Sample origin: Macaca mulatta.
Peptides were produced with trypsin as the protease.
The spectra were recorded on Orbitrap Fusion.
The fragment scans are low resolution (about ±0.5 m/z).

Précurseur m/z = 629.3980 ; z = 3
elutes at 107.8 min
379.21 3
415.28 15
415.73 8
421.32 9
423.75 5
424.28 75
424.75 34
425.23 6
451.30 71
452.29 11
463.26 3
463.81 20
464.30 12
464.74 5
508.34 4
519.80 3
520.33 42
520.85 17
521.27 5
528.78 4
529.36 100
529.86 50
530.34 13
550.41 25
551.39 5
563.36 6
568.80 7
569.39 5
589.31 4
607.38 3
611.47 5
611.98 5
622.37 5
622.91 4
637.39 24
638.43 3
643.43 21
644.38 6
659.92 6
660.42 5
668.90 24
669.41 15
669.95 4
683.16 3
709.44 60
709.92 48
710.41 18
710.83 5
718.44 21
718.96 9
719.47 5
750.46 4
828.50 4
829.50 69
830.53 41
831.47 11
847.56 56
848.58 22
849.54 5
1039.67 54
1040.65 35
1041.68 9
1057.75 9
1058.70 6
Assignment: (tmtpro)-GPALWPLPLSVK(tmtpro)
Confidence in the match: confident
Precursor mass error: +1.9 ppm
Measured neutral mass: 1885.172 Da
Residues the ladder does not order: G1-L4
Ions assigned:
b5^2+ or y5-H2O^2+ 415.28
y5^2+ 424.28
y1 451.30
y1 M+1 452.29
b6^2+ 463.81
b7^2+ 520.33
y7^2+ 529.36
y2 550.41
y2 M+1 551.39
y8^2+ 622.37
y3 637.39
y3 M+1 638.43
b4 643.43
b4 M+1 644.38
b10-H2O^2+ 659.92
b10^2+ 668.90
b11-H2O^2+ 709.44
b11^2+ 718.44
y4 750.46
b5 829.50
b5 M+1 830.53
y5 847.56
y5 M+1 848.58
b7 1039.67
b7 M+1 1040.65
y7 1057.75
y7 M+1 1058.70